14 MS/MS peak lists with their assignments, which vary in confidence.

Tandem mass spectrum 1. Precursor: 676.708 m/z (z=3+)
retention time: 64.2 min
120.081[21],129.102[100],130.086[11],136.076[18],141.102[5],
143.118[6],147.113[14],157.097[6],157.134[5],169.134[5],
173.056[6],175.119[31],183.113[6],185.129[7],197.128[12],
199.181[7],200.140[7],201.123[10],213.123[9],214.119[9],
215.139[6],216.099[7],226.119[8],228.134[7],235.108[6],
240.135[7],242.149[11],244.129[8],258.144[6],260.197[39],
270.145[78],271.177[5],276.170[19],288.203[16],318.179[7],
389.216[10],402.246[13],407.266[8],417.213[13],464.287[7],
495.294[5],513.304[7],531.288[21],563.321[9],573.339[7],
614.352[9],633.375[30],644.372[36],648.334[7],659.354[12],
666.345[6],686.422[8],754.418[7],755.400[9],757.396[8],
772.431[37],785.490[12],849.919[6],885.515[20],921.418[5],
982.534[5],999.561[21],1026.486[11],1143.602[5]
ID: (+43.01)-LDKLTVTSQNLQLENLR [almost certain]
PTMs: carbamylation on the N-terminus; Organism: Homo sapiens
Annotated peaks: 129.102 [a1], 157.097 [b1], 175.119 [y1], 183.113 [internal-TV-H2O], 197.128 [internal-LT-H2O], 200.140 [internal-NL-CO], 201.123 [internal-TV], 215.139 [internal-LT], 216.099 [internal-SQ], 228.134 [internal-NL], 242.149 [internal-LQ], 244.129 [a2], 271.177 [y2-NH3], 288.203 [y2], 402.246 [y3], 495.294 [b4-H2O], 513.304 [b4], 531.288 [y4], 614.352 [b5], 644.372 [y5], 754.418 [y6-H2O], 755.400 [y6-NH3], 772.431 [y6], 885.515 [y7], 982.534 [y8-NH3], 999.561 [y8], 1143.602 [b10]

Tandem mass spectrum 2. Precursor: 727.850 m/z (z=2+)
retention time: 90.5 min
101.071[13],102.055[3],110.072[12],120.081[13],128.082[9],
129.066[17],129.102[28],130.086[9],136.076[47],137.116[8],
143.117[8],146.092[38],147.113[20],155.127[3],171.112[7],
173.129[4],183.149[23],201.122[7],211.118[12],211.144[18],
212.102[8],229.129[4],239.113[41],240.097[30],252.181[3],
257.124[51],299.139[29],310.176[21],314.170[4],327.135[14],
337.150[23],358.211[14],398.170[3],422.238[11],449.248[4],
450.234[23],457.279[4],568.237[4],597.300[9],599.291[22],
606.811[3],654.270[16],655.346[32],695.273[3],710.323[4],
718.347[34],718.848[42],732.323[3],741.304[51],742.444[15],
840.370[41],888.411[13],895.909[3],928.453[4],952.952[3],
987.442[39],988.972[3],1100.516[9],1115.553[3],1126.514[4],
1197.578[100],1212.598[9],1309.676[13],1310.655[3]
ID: QQPLFVSGGDDYK isolated at M+1 [highly likely]
PTMs: none; Organism: Homo sapiens
Annotated peaks: 101.071 [a1], 120.081 [imm F], 129.102 [y1-H2O], 130.086 [y1-NH3], 136.076 [imm Y], 147.113 [y1], 183.149 [internal-PL-CO], 211.144 [internal-PL], 229.129 [a2], 239.113 [b2-H2O], 240.097 [b2-NH3], 257.124 [b2], 310.176 [y2], 337.150 [b3-NH3], 358.211 [internal-PLF], 449.248 [b4-H2O], 450.234 [b4-NH3], 457.279 [internal-PLFV], 597.300 [b5-NH3], 599.291 [y11²⁺], 654.270 [y6], 718.347 [precursor-H2O²⁺], 718.848 [precursor-H2O²⁺ M+1], 741.304 [y7], 840.370 [y8], 987.442 [y9], 1100.516 [y10], 1126.514 [b11-H2O], 1197.578 [y11]

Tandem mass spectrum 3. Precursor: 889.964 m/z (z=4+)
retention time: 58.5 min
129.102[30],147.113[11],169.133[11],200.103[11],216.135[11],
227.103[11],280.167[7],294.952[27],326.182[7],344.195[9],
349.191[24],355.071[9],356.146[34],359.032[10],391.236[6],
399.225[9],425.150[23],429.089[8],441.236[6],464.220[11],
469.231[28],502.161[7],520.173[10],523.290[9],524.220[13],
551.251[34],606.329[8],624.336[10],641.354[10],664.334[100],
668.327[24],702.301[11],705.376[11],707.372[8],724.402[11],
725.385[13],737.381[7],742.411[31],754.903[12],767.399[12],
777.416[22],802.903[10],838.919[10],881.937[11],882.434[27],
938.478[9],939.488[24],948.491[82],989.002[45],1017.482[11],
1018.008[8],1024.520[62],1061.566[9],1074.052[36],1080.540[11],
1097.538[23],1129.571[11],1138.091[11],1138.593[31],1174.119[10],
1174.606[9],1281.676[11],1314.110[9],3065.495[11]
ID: QSKPVTTPEEIAQVATISANGDKEIGNIISDAMK isolated at M+1 [highly likely]
PTMs: none; Organism: Homo sapiens
Annotated peaks: 129.102 [y1-H2O], 147.113 [y1], 200.103 [internal-AQ], 216.135 [internal-SK], 227.103 [internal-PE], 326.182 [b3-H2O], 344.195 [b3], 349.191 [y3], 356.146 [internal-PEE], 399.225 [internal-PVTT], 464.220 [y4], 469.231 [internal-PEEI], 523.290 [b5-NH3], 551.251 [y5], 624.336 [b6-NH3], 664.334 [y6], 668.327 [internal-PEEIAQ], 724.402 [b7-H2O], 725.385 [b7-NH3], 742.411 [b7], 754.903 [b14²⁺], 777.416 [y7], 802.903 [y15²⁺], 881.937 [y17²⁺], 882.434 [y17²⁺ M+1], 938.478 [y18²⁺], 948.491 [y9], 989.002 [y19²⁺], 1024.520 [y20²⁺], 1061.566 [y10], 1074.052 [y21²⁺], 1129.571 [y22-NH3²⁺], 1138.091 [y22²⁺], 1138.593 [y22²⁺ M+1], 1174.606 [b23-H2O²⁺], 1281.676 [b12]

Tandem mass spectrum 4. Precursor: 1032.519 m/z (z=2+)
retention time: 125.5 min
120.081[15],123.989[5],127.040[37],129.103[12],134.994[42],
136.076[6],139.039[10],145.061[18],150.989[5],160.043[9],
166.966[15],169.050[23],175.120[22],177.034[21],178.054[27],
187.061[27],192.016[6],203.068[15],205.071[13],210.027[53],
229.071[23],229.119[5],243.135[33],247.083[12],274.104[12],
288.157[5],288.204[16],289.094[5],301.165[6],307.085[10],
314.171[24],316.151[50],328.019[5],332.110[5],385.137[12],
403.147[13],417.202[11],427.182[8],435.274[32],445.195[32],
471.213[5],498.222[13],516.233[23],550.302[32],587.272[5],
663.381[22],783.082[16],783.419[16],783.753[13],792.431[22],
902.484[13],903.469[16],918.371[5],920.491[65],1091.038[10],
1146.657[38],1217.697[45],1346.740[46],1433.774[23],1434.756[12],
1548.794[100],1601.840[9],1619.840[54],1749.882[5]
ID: SDLEAN(+0.98)VEALTQEIDFLR [almost certain]
PTMs: deamidation on N6; Organism: Homo sapiens
Annotated peaks: 120.081 [imm F], 175.120 [y1], 203.068 [b2], 229.119 [internal-DL], 243.135 [internal-LE], 288.157 [a3], 288.204 [y2], 314.171 [internal-LEA], 316.151 [b3], 417.202 [a4], 427.182 [b4-H2O], 435.274 [y3], 445.195 [b4], 498.222 [b5-H2O], 516.233 [b5], 550.302 [y4], 663.381 [y5], 792.431 [y6], 902.484 [y7-H2O], 903.469 [y7-NH3], 920.491 [y7], 1433.774 [y12], 1548.794 [y13], 1601.840 [y14-H2O], 1619.840 [y14]

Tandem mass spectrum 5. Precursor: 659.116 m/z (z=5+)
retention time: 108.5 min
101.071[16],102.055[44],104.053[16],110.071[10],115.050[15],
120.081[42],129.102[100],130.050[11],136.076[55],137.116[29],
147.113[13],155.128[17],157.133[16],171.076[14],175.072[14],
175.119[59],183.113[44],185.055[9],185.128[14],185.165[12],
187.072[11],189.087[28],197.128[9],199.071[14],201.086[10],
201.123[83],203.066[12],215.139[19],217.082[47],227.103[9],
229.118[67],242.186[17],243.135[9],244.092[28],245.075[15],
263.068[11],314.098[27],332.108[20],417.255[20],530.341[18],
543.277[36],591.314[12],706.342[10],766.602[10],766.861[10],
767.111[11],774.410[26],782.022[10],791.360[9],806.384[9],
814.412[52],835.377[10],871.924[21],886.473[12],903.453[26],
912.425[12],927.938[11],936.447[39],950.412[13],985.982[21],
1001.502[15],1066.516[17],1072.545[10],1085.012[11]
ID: LDSELKNMQDM(+15.99)VEDYRNKYEDEINKR [about even] / LDSELKNM(+15.99)QDMVEDYRNKYEDEINKR [about even]
Localization is not certain.
Organism: Homo sapiens
Annotated peaks for the first candidate: 101.071 [imm Q], 102.055 [imm E], 104.053 [imm M], 136.076 [imm Y], 175.119 [y1], 201.123 [a2], 229.118 [b2], 314.098 [internal-DSE-H2O], 332.108 [internal-DSE], 417.255 [y3], 530.341 [y4], 543.277 [y12³⁺], 774.410 [y6], 814.412 [y12²⁺], 871.924 [y13²⁺], 903.453 [y7], 927.938 [y14-NH3²⁺], 936.447 [y14²⁺], 985.982 [y15²⁺], 1066.516 [y8]

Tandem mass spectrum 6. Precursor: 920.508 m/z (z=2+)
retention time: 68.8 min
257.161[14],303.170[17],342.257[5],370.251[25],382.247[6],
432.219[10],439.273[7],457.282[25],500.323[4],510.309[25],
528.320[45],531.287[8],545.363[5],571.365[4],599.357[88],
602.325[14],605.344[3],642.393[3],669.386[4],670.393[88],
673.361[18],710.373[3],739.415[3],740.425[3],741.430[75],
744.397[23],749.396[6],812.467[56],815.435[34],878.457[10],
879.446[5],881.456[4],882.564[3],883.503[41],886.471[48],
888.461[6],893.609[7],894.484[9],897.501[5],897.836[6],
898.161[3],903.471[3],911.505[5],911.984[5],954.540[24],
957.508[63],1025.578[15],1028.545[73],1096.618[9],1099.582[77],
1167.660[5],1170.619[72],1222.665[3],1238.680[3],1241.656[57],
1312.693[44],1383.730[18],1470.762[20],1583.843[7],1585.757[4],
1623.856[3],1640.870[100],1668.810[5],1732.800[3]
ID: (+43.01)-DRGRAAAAAAAAAVSRRR [about even]
Annotated peaks: 911.505 [precursor-H2O²⁺], 911.984 [precursor-NH3²⁺]

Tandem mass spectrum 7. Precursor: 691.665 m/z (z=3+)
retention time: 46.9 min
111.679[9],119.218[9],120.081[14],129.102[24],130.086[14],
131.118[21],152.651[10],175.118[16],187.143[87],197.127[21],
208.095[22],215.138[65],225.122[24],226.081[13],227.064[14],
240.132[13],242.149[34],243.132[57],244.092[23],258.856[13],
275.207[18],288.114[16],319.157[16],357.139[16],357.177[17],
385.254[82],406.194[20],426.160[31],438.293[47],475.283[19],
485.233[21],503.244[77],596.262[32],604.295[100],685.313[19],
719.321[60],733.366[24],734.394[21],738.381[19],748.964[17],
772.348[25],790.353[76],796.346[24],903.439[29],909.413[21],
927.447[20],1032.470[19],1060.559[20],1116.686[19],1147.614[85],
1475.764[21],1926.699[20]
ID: EDAQVAAEILEIADTPSGDK isolated at M+1 [highly likely]
PTMs: none; Organism: Homo sapiens
Annotated peaks: 129.102 [y1-H2O], 130.086 [y1-NH3], 215.138 [internal-EI-CO], 225.122 [internal-EI-H2O], 227.064 [b2-H2O], 242.149 [internal-VAA], 243.132 [internal-EI], 288.114 [a3], 319.157 [y3], 357.139 [internal-PSGD], 406.194 [y4], 426.160 [b4-H2O], 485.233 [y5-H2O], 503.244 [y5], 596.262 [b6-H2O], 604.295 [y6], 685.313 [b7], 719.321 [y7], 772.348 [y8-H2O], 790.353 [y8], 796.346 [b8-H2O], 903.439 [y9], 909.413 [b9-H2O], 927.447 [b9], 1032.470 [y10]

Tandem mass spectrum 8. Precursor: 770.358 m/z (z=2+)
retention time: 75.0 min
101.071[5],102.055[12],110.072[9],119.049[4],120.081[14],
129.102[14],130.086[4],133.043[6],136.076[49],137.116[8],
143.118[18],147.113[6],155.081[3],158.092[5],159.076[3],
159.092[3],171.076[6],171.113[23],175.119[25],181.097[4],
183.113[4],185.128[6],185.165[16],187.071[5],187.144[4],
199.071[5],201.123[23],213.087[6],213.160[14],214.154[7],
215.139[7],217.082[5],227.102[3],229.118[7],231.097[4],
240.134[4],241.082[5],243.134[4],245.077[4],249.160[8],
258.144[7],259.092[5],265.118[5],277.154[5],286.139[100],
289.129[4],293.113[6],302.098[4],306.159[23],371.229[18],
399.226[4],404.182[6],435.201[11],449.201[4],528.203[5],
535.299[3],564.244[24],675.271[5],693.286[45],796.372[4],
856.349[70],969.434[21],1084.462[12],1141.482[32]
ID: (+42.01)-SRLGDLYEEEMR [highly likely]
PTMs: acetylation on the N-terminus; Organism: Homo sapiens
Annotated peaks: 102.055 [a1], 136.076 [imm Y], 143.118 [internal-LG-CO], 158.092 [y1-NH3], 171.113 [internal-LG], 175.119 [y1], 201.123 [internal-DL-CO], 229.118 [internal-DL], 231.097 [internal-EE-CO], 241.082 [internal-EE-H2O], 249.160 [internal-LY-CO], 259.092 [internal-EE], 265.118 [internal-YE-CO], 277.154 [internal-LY], 286.139 [internal-LGD], 289.129 [y2-NH3], 293.113 [internal-YE], 306.159 [y2], 399.226 [internal-LGDL], 435.201 [y3], 449.201 [internal-GDLY], 564.244 [y4], 675.271 [y5-H2O], 693.286 [y5], 856.349 [y6], 969.434 [y7], 1084.462 [y8], 1141.482 [y9]

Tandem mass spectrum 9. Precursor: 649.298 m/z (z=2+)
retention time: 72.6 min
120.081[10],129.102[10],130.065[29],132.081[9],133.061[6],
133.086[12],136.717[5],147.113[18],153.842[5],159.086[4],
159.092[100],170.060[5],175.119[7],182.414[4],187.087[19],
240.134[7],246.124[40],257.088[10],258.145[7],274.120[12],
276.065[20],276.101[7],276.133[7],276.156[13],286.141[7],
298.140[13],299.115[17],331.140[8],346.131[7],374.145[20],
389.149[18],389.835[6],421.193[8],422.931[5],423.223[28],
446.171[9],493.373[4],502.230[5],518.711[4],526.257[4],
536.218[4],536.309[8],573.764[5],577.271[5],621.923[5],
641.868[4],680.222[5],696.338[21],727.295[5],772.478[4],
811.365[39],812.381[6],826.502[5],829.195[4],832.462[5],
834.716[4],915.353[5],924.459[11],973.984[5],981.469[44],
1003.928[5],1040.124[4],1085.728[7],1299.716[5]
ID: (+43.01)-SWGIDC(+57.02)LFEK [almost certain]
PTMs: carbamylation on the N-terminus and carbamidomethylation on C6; Organism: Homo sapiens
Annotated peaks: 120.081 [imm F], 129.102 [y1-H2O], 147.113 [y1], 159.092 [imm W], 258.145 [y2-H2O], 274.120 [internal-C(+57.02)L], 276.065 [internal-DC(+57.02)], 276.156 [y2], 286.141 [internal-GID], 299.115 [b2-H2O], 374.145 [b3], 389.149 [internal-IDC(+57.02)], 421.193 [internal-C(+57.02)LF], 423.223 [y3], 446.171 [internal-GIDC(+57.02)], 502.230 [internal-IDC(+57.02)L], 536.218 [internal-DC(+57.02)LF], 536.309 [y4], 696.338 [y5], 811.365 [y6], 981.469 [y8]

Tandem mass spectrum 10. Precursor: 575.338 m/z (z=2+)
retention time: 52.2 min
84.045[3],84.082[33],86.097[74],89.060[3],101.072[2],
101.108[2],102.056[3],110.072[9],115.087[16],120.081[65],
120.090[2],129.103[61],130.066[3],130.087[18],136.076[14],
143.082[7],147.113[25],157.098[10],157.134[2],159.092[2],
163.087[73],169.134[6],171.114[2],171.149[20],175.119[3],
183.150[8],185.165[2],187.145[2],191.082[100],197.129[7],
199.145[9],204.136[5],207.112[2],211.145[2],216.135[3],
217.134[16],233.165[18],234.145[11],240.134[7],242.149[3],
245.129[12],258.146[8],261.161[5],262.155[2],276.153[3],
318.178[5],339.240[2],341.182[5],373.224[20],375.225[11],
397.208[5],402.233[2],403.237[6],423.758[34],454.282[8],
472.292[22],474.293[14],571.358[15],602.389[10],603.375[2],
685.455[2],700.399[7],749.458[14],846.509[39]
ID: (+43.01)-FLPFKVVEK [almost certain]
PTMs: carbamylation on the N-terminus; Organism: Homo sapiens
Annotated peaks: 84.045 [imm E-H2O], 84.082 [imm K-NH3], 86.097 [imm L/I], 101.108 [imm K], 102.056 [imm E], 120.081 [imm F], 129.103 [y1-H2O], 130.087 [y1-NH3], 147.113 [y1], 163.087 [a1], 171.149 [internal-VV-CO], 183.150 [internal-LP-CO], 191.082 [b1], 199.145 [internal-VV], 211.145 [internal-LP], 217.134 [internal-PF-CO], 245.129 [internal-PF], 258.146 [y2-H2O], 276.153 [y2], 373.224 [a3], 375.225 [y3], 423.758 [y7²⁺], 472.292 [internal-PFKV], 474.293 [y4], 571.358 [internal-PFKVV], 602.389 [y5], 700.399 [internal-PFKVVE], 749.458 [y6], 846.509 [y7]

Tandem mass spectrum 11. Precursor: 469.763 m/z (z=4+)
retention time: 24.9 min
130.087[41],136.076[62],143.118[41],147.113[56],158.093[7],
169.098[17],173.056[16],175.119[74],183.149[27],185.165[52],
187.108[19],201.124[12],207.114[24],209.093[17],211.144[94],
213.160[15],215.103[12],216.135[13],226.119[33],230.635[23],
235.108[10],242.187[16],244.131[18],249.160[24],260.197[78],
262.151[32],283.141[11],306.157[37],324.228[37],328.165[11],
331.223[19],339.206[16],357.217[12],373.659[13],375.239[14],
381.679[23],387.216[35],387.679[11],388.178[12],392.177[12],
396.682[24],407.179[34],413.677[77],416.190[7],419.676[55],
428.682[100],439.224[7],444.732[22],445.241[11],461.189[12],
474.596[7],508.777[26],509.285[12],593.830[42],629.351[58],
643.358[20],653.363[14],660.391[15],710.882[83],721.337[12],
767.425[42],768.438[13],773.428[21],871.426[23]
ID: VDKLYAGLKDLAEERR [almost certain]
PTMs: none; Organism: Homo sapiens
Annotated peaks: 136.076 [imm Y], 158.093 [y1-NH3], 175.119 [y1], 187.108 [a2], 215.103 [b2], 230.635 [y3²⁺], 331.223 [y2], 387.216 [y6²⁺], 444.732 [y7²⁺], 508.777 [y8²⁺], 593.830 [y10²⁺], 629.351 [y11²⁺], 710.882 [y12²⁺], 767.425 [y13²⁺], 773.428 [y6], 871.426 [y7-NH3]

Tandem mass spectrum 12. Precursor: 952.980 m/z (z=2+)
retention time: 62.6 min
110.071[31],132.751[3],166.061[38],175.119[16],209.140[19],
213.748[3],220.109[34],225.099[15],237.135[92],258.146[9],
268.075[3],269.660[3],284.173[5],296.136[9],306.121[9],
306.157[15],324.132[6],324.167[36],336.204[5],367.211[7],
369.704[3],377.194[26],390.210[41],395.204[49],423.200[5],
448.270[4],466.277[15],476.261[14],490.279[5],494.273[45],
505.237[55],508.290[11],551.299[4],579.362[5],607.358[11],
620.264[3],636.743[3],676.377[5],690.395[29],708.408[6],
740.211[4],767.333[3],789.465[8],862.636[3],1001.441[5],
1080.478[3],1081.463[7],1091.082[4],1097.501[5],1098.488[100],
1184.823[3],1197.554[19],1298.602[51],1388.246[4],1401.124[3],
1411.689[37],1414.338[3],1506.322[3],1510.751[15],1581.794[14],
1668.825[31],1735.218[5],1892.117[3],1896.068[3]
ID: VHSAVITVPAYFN(+0.98)DSQR [almost certain]
PTMs: deamidation on N13; Organism: Homo sapiens
Annotated peaks: 110.071 [imm H], 175.119 [y1], 209.140 [a2], 225.099 [internal-HS], 237.135 [b2], 258.146 [internal-SAV], 296.136 [internal-HSA], 306.157 [b3-H2O], 324.167 [b3], 367.211 [a4], 377.194 [b4-H2O], 390.210 [y3], 395.204 [b4], 466.277 [a5], 476.261 [b5-H2O], 494.273 [b5], 505.237 [y4], 579.362 [a6], 607.358 [b6], 620.264 [y5], 690.395 [b7-H2O], 708.408 [b7], 767.333 [y6], 789.465 [b8-H2O], 1001.441 [y8], 1080.478 [y9-H2O], 1081.463 [y9-NH3], 1098.488 [y9], 1197.554 [y10], 1298.602 [y11], 1411.689 [y12], 1510.751 [y13], 1581.794 [y14], 1668.825 [y15]

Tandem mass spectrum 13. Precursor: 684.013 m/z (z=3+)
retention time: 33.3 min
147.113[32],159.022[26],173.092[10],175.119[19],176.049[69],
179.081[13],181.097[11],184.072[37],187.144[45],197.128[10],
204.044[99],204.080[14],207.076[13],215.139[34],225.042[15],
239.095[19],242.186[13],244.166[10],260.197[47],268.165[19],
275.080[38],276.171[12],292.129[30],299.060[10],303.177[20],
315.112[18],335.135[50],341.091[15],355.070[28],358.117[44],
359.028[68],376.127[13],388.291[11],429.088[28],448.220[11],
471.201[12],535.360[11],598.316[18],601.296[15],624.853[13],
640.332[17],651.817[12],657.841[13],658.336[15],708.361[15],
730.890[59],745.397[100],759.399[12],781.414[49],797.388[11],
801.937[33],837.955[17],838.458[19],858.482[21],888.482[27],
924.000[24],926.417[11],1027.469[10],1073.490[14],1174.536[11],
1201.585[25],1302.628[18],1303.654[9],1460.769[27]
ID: (+43.01)-C(+57.02)ATITPDEARVEEFKLK [almost certain]
PTMs: carbamylation on the N-terminus and carbamidomethylation on C1; Organism: Homo sapiens
Annotated peaks: 147.113 [y1], 176.049 [a1], 204.044 [b1], 242.186 [y2-H2O], 260.197 [y2], 275.080 [b2], 358.117 [b3-H2O], 376.127 [b3], 388.291 [y3], 471.201 [b4-H2O], 535.360 [y4], 624.853 [y10²⁺], 730.890 [y12²⁺], 781.414 [y13²⁺], 837.955 [y14²⁺], 838.458 [y14²⁺ M+1], 888.482 [y15²⁺], 924.000 [y16²⁺], 1460.769 [y12]

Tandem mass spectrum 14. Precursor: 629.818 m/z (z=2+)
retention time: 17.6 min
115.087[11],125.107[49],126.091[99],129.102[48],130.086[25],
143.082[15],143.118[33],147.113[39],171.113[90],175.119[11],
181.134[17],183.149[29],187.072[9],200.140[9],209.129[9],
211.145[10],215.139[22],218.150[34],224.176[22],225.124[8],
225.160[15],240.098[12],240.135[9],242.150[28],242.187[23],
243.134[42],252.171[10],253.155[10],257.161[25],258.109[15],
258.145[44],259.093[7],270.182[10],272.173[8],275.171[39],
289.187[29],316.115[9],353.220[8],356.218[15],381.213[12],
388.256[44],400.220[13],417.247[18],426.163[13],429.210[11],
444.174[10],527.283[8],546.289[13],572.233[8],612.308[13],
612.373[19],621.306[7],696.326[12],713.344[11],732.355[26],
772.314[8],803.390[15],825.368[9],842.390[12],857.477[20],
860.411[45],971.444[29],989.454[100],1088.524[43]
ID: (+42.01)-KVEGAGEEQAAK [almost certain]
PTMs: acetylation on the N-terminus; Organism: Homo sapiens
Annotated peaks: 115.087 [internal-AA-CO], 129.102 [y1-H2O], 130.086 [y1-NH3], 143.082 [internal-AA], 143.118 [a1], 147.113 [y1], 171.113 [b1], 187.072 [internal-EG], 200.140 [y2-H2O], 218.150 [y2], 240.098 [internal-EQ-H2O], 242.187 [a2], 252.171 [b2-H2O], 253.155 [b2-NH3], 258.109 [internal-EQ], 259.093 [internal-EE], 270.182 [b2], 289.187 [y3], 316.115 [internal-GEE], 381.213 [b3-H2O], 400.220 [y4-NH3], 417.247 [y4], 444.174 [internal-GEEQ], 527.283 [b5], 546.289 [y5], 621.306 [precursor-NH3²⁺], 696.326 [b7-NH3], 713.344 [b7], 732.355 [y7], 803.390 [y8], 825.368 [b8-NH3], 842.390 [b8], 860.411 [y9], 971.444 [y10-H2O], 989.454 [y10], 1088.524 [y11]

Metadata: Organism(s): Homo sapiens. The protein sample was treated with trypsin for digestion. The peptide ions were fragmented by HCD.